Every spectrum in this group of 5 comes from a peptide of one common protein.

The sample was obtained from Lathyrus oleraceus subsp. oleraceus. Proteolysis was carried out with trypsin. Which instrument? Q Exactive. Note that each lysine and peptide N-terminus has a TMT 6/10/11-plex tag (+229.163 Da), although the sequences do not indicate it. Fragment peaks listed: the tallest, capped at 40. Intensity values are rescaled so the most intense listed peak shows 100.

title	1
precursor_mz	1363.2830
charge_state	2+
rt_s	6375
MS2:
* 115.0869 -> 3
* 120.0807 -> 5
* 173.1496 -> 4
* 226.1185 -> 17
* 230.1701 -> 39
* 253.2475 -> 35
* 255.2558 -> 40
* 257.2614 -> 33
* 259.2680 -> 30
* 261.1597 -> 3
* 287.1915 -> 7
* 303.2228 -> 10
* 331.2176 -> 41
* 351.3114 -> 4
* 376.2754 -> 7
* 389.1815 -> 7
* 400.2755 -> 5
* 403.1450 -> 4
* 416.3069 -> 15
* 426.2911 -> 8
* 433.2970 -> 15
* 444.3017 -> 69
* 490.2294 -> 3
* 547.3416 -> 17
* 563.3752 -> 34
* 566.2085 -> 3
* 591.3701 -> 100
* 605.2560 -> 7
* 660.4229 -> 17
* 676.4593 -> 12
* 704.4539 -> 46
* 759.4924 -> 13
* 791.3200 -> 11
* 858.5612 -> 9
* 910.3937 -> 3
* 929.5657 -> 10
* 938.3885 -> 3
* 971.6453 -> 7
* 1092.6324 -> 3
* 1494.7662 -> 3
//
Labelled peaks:
376.2754  y(1) +K
433.2970  y(2) +G
547.3416  y(3) +N
660.4229  y(4) +L
759.4924  y(5) +V
858.5612  y(6) +V
971.6453  y(7) +L
331.2176  b(1) +T
444.3017  b(2) +L
591.3701  b(3) +F
704.4539  b(4) +L
929.5657  b(6) +PQ
1092.6324  b(7) +Y
1494.7662  b(11)
426.2911  b(2)-H2O
303.2228  a(1)
416.3069  a(2)
563.3752  a(3)
676.4593  a(4)
226.1185  int PQ
261.1597  int LF
389.1815  int PQY
403.1450  int TDAD
490.2294  int PQYT
605.2560  int PQYTD
120.0807  imm. F
230.1701  tag ion
Peptide: TLFLPQYTDADFILVVLNGK (prob. 99%)

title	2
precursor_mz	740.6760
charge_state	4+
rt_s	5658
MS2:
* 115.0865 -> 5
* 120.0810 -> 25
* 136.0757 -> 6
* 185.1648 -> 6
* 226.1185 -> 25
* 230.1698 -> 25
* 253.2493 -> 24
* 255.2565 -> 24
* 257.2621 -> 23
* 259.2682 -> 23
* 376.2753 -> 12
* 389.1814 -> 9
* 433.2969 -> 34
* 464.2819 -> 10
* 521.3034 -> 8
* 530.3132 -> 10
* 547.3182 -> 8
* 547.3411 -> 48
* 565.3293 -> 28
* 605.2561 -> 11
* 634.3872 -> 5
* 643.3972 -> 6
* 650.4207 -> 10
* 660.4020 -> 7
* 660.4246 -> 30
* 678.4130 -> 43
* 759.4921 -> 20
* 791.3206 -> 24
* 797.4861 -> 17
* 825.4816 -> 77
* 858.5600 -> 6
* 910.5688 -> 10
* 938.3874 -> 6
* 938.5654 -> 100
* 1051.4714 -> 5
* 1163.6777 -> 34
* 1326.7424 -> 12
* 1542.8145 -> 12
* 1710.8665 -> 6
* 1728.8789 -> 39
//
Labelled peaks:
376.2753  y(1) +K
433.2969  y(2) +G
547.3411  y(3) +N
660.4246  y(4) +L
759.4921  y(5) +V
858.5600  y(6) +V
464.2819  b(2) +PH
565.3293  b(3) +T
678.4130  b(4) +L
825.4816  b(5) +F
938.5654  b(6) +L
1163.6777  b(8) +PQ
1326.7424  b(9) +Y
1542.8145  b(11) +TD
1728.8789  b(13) +AD
530.3132  y(3)-NH3
643.3972  y(4)-NH3
547.3182  b(3)-H2O
660.4020  b(4)-H2O
1710.8665  b(13)-H2O
650.4207  a(4)
797.4861  a(5)
910.5688  a(6)
226.1185  int PQ
389.1814  int PQY
605.2561  int PQYTD
120.0810  imm. F
136.0757  imm. Y
230.1698  tag ion
Peptide: PHTLFLPQYTDADFILVVLNGK (prob. 98%)

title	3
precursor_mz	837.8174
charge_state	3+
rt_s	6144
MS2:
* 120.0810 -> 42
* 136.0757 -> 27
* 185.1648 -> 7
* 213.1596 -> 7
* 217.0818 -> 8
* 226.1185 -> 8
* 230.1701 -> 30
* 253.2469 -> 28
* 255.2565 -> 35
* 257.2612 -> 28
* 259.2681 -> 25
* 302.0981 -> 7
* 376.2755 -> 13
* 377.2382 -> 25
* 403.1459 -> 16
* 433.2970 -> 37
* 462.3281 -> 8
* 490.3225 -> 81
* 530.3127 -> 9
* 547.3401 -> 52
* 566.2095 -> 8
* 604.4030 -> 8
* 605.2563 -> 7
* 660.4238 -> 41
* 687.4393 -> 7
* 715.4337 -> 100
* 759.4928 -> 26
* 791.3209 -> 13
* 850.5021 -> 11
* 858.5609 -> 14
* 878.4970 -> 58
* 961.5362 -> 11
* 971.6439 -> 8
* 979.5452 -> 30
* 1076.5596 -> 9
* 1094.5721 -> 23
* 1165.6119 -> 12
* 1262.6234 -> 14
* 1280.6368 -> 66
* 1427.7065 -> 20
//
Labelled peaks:
376.2755  y(1) +K
433.2970  y(2) +G
547.3401  y(3) +N
660.4238  y(4) +L
759.4928  y(5) +V
858.5609  y(6) +V
971.6439  y(7) +L
377.2382  b(1) +F
490.3225  b(2) +L
715.4337  b(4) +PQ
878.4970  b(5) +Y
979.5452  b(6) +T
1094.5721  b(7) +D
1165.6119  b(8) +A
1280.6368  b(9) +D
1427.7065  b(10) +F
530.3127  y(3)-NH3
961.5362  b(6)-H2O
1076.5596  b(7)-H2O
1262.6234  b(9)-H2O
462.3281  a(2)
687.4393  a(4)
850.5021  a(5)
185.1648  int LV-CO
213.1596  int LV
217.0818  int TD
226.1185  int PQ
302.0981  int DAD
403.1459  int TDAD
605.2563  int PQYTD
120.0810  imm. F
136.0757  imm. Y
230.1701  tag ion
Peptide: FLPQYTDADFILVVLNGK (prob. 99%)

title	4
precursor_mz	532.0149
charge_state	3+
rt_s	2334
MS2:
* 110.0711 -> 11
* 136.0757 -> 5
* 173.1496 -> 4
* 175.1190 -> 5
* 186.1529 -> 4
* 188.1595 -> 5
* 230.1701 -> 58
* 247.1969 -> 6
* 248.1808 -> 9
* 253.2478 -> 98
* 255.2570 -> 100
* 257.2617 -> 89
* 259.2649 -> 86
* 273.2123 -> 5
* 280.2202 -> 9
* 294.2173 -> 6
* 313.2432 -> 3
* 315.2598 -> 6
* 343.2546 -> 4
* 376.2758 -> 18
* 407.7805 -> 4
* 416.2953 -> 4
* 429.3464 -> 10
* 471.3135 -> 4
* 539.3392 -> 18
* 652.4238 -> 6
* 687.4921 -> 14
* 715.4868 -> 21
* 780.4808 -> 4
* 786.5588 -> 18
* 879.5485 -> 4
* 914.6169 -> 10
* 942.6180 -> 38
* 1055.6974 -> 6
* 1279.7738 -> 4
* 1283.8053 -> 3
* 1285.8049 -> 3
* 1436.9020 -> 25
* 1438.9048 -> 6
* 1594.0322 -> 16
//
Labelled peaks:
376.2758  y(1) +K
539.3392  y(2) +Y
652.4238  y(3) +L
780.4808  y(4) +Q
879.5485  y(5) +V
294.2173  b(1) 2+ +K
715.4868  b(2) +Q
407.7805  b(3) 2+ +V
942.6180  b(4) +Q
1055.6974  b(5) +L
687.4921  a(2)
786.5588  a(3)
914.6169  a(4)
1594.0322  prec
136.0757  imm. Y
230.1701  tag ion
Peptide: KQVQLYK (prob. 99%)

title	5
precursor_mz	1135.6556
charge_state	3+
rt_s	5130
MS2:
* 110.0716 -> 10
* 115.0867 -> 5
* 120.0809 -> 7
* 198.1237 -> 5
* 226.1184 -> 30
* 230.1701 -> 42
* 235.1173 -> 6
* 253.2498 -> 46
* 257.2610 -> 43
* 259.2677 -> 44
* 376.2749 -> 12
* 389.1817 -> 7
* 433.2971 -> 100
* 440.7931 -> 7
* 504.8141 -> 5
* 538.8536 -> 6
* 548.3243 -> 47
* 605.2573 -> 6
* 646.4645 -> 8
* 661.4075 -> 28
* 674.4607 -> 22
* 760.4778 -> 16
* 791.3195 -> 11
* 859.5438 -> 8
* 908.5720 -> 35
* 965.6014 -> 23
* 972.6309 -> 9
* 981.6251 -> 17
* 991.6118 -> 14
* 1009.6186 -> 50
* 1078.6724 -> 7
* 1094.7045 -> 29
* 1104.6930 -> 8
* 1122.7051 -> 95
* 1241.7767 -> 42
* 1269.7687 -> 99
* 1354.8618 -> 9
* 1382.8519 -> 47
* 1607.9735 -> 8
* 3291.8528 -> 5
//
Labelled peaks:
376.2749  y(1) +K
433.2971  y(2) +G
548.3243  y(3) +N[Deamidated]
661.4075  y(4) +L
760.4778  y(5) +V
859.5438  y(6) +V
972.6309  y(7) +L
674.4607  b(2) +SK
908.5720  b(4) +PH
1009.6186  b(5) +T
1122.7051  b(6) +L
1269.7687  b(7) +F
1382.8519  b(8) +L
1607.9735  b(10) +PQ
991.6118  b(5)-H2O
1104.6930  b(6)-H2O
646.4645  a(2)
981.6251  a(5)
1094.7045  a(6)
1241.7767  a(7)
1354.8618  a(8)
198.1237  int PQ-CO
226.1184  int PQ
235.1173  int PH
389.1817  int PQY
605.2573  int PQYTD
110.0716  imm. H
120.0809  imm. F
230.1701  tag ion
Peptide: SKPHTLFLPQYTDADFILVVLN[Deamidated]GK (prob. 99%)

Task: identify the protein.
Vicilin 47k (vc-2, D3VNE2, Pisum sativum).

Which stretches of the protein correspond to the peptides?
SKPHTLFLPQYTDADFILVVLNGK (76-99), PHTLFLPQYTDADFILVVLNGK (78-99), TLFLPQYTDADFILVVLNGK (80-99), FLPQYTDADFILVVLNGK (82-99), KQVQLYK (342-348).

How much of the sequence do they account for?
A total of 31 of 438 residues (7%).